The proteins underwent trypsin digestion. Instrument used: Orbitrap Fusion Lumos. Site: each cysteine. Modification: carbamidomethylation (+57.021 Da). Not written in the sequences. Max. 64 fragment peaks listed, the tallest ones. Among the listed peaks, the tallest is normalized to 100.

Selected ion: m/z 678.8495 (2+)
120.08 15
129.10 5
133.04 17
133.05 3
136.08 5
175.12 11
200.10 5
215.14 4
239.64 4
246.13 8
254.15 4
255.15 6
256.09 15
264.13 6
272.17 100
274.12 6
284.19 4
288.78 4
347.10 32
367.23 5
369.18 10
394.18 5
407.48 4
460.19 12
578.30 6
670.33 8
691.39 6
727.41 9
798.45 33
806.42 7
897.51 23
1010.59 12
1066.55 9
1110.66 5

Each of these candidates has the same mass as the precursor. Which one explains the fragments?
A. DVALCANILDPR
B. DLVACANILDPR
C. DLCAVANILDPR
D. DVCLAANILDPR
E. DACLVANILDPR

DACLVANILDPR, option E.

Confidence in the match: 0.99
Fragment assignments: 133.04: Imm-C(cam); 175.12: y1; 246.13: CL-CO internal; 255.15: y2-NH3; 272.17: y2; 274.12: CL internal; 284.19: LVA internal; 347.10: b3; 460.19: b4; 670.33: parent-NH3²⁺; 727.41: y6; 798.45: y7; 897.51: y8; 1010.59: y9